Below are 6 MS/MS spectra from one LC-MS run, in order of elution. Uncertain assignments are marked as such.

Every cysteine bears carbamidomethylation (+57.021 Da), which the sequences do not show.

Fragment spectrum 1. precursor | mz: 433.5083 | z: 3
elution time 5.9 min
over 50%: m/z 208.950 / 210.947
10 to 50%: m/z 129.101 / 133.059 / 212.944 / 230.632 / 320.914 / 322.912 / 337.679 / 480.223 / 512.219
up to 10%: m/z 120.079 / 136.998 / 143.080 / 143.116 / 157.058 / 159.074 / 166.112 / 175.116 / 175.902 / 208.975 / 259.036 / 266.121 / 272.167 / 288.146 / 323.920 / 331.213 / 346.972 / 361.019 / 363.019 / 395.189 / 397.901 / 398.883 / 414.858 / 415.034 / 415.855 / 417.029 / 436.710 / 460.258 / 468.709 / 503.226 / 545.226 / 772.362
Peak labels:
mz,ion
175.116,y1
331.213,y2
166.112,y2^2
460.258,y3
230.632,y3^2
288.146,y4^2
337.679,y5^2
395.189,y6^2
468.709,y7^2
512.219,y8^2
436.710,y7-64^2
480.223,y8-64^2
Leading candidate: DCSM[+15.9949]DVDERR
Posterior probability: 0.90
Calculated mass: 1297.5027 Da
Error: +0.3 ppm
Cleavages seen: 8 of 9

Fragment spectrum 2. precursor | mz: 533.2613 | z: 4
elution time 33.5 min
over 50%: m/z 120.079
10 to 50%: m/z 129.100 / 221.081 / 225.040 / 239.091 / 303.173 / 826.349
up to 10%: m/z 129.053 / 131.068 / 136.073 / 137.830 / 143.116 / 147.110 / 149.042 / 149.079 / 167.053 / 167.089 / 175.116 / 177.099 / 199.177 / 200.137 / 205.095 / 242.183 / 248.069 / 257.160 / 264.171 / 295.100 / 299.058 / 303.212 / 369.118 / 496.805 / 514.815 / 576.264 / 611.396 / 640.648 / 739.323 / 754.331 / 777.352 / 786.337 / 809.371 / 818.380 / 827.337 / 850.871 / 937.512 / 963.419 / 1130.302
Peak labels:
mz,ion
175.116,y1
303.173,y2
576.264,y5
739.323,y6
826.349,y7
963.419,y8
786.337,y14^2
205.095,b2
754.331,y14-64^2
177.099,a2
242.183,IK internal
120.079,immonium F
136.073,immonium Y
Leading candidate: FGIIKGTM[+15.9949]TTTHSYTGDQR
Posterior probability: 0.90
Calculated mass: 2129.0212 Da
Error: -2.4 ppm
Cleavages seen: 8 of 18

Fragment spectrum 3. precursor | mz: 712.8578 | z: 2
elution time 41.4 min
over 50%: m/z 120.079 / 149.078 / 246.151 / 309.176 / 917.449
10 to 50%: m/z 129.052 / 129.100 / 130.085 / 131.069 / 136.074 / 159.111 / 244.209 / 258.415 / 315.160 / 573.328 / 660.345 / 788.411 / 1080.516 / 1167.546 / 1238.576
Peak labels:
mz,ion
246.151,y2
573.328,y5
788.411,y7
917.449,y8
1080.516,y9
1167.546,y10
1238.576,y11
159.111,a2
136.074,immonium Y
Leading candidate: VSASYEQSLVDAR
Posterior probability: 0.90
Calculated mass: 1423.6943 Da
Error: +4.7 ppm
Cleavages seen: 7 of 12

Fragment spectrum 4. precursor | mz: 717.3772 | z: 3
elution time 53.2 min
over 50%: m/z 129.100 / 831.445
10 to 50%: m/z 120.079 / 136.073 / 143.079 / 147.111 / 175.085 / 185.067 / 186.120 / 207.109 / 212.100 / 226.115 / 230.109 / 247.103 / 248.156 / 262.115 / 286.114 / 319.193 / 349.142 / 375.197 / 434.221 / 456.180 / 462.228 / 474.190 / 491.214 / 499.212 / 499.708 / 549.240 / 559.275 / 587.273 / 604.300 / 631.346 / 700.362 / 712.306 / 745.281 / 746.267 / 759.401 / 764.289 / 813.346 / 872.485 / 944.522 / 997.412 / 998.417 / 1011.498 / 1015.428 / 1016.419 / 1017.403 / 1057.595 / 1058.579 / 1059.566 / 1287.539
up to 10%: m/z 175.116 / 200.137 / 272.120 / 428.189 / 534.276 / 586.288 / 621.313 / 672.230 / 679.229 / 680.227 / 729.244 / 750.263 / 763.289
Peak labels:
mz,ion
175.116,y1
631.346,y5
759.401,y6
872.485,y7
1057.595,y9
1011.498,y18^2
226.115,b2-17
136.073,immonium Y
Leading candidate: KNEDGYSLSVGKIQQSLQR
Posterior probability: 0.90
Calculated mass: 2149.1127 Da
Error: -1.4 ppm
Cleavages seen: 6 of 18
Another precursor seems to contribute: AASFNIIPSSTGAAK (2+, m/z 717.88): b2 143.079, y1 147.111, b3 230.109, b6 604.300, y7 621.313, y9 831.445, y10 944.522

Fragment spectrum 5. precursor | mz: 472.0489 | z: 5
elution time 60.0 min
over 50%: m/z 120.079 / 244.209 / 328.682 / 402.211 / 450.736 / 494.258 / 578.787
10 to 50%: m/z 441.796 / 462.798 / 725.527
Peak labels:
mz,ion
328.682,y7^2
402.211,y8^2
450.736,y9^2
494.258,y10^2
120.079,immonium F
Leading candidate: LDSQKHIDFALTSPFGGGRPGR
Posterior probability: 0.60

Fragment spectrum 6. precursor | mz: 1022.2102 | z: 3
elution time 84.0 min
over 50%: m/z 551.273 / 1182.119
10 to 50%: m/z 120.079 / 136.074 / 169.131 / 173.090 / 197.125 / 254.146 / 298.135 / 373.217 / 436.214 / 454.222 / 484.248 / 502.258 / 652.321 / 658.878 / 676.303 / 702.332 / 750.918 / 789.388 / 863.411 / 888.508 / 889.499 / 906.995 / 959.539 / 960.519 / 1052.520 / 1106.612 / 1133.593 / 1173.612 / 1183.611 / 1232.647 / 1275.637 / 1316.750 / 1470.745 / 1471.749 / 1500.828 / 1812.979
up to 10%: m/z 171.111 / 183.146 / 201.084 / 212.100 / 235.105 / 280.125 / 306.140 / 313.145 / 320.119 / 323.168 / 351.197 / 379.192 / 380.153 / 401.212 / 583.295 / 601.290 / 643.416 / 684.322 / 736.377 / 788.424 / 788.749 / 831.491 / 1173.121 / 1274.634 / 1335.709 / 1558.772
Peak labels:
mz,ion
643.416,y6
831.491,y8
888.508,y9
959.539,y10
1106.612,y11
1316.750,y13
658.878,y13^2
1500.828,y15
750.918,y15^2
1812.979,y18
906.995,y18^2
1133.593,y22^2
1182.119,y23^2
1232.647,y24^2
201.084,b2
298.135,b3
454.222,b5
601.290,b6
702.332,b7
1173.121,y23-18^2
1173.612,y23-17^2
280.125,b3-18
379.192,b4-18
436.214,b5-18
684.322,b7-18
173.090,a2
169.131,PV-28 internal
171.111,GL internal
197.125,PV internal
212.100,PN internal
254.146,PVG internal
306.140,GFT internal
313.145,PNT internal
323.168,PPQ internal
401.212,PVGF internal
502.258,PVGFT internal
551.273,PPQLD internal
120.079,immonium F
Leading candidate: EAPVGFTPPQLDPNTPSPIFAGSTGGLLRK
Posterior probability: 0.90
Calculated mass: 3063.6029 Da
Error: +1.9 ppm
Cleavages seen: 14 of 29

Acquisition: The sample under study is from Arabidopsis thaliana. The digestion used trypsin. Fragment spectra were generated by HCD and measured on Orbitrap Exploris 480.